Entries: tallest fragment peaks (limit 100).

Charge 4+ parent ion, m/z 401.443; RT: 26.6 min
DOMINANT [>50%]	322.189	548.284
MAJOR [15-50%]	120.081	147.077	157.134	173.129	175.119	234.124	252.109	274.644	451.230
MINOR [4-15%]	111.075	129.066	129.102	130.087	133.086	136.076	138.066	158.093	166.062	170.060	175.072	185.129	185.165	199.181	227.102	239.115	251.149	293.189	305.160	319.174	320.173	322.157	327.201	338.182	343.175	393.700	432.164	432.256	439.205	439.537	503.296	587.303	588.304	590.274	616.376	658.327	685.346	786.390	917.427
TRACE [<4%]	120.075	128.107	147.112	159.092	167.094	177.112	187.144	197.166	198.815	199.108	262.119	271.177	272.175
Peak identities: 175.119 = y1+ +R, 322.189 = y2+ +F, 451.230 = y3+ +E, 548.284 = y4+ +P, 274.644 = y4++, 685.346 = y5+ +H, 343.175 = y5++, 786.390 = y6+ +T, 393.700 = y6++, 917.427 = y7+ +M, 439.205 = y10+++ +HNF, 175.072 = b2+ +SS, 158.093 = y1-NH3+, 305.160 = y2-NH3+, 147.077 = a2+, 199.108 = int(PE-CO), 227.102 = int(PE), 234.124 = int(NF-CO), 239.115 = int(TH), 251.149 = int(IH), 252.109 = int(HN), 262.119 = int(NF), 320.173 = int(SIH-H2O), 338.182 = int(SIH), 120.081 = F immonium
Plausible peptides:
- SSIHNFMTHPEFR (near certain)
Formula: C71H103N21O20S
Calculated monoisotopic mass: 1601.7409 Da
Matched intensity: 60%
Backbone bonds with an ion: 9 of 12
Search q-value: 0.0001
Source protein: Plasma membrane calcium-transporting ATPase 1 (Atp2b1, G5E829)
Residues: 1139-1151
Taxon: Mus musculus

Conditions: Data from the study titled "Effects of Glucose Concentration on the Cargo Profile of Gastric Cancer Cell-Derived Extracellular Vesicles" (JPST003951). Sample species: Mus musculus. Proteolysis was carried out with trypsin. Mass spectrometer used: Q Exactive.